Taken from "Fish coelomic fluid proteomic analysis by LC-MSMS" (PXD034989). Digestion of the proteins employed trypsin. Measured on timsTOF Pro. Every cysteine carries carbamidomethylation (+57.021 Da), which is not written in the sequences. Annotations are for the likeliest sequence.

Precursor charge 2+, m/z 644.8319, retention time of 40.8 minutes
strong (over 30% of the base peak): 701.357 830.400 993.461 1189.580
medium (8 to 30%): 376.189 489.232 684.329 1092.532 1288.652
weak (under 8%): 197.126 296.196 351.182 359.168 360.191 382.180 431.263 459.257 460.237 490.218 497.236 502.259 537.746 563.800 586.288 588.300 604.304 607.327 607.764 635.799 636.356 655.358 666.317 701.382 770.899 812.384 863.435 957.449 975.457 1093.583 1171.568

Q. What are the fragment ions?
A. {"376.189": "y3 +NSR", "604.304": "y5 +LD", "701.357": "y6 +P", "351.182": "y6++", "830.400": "y7 +E", "993.461": "y8 +Y", "497.236": "y8++", "1092.532": "y9 +V", "1189.580": "y10 +P", "197.126": "b2 +VP", "296.196": "b3 +V", "459.257": "b4 +Y", "588.300": "b5 +E", "359.168": "y3-NH3", "586.288": "y5-H2O", "684.329": "y6-NH3", "812.384": "y7-H2O", "975.457": "y8-H2O", "1171.568": "y10-H2O", "431.263": "a4", "1288.652": "precursor", "360.191": "internal-PVY", "489.232": "internal-PVYE"}

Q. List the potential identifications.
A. VPVYEPLDNSR, probability 99%

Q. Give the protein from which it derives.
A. 5'-nucleotidase (LOC110522099, A0A8C7LL60, Oncorhynchus mykiss), residues 517 to 527; the same sequence is also encoded elsewhere (other genes: 1).

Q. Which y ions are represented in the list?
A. y3, y5, y6, y7, y8, y9 and y10.

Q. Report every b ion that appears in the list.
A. b2, b3, b4 and b5.

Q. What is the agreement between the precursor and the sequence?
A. That is an error of +2.6 ppm, since the calculated m/z is 644.8302.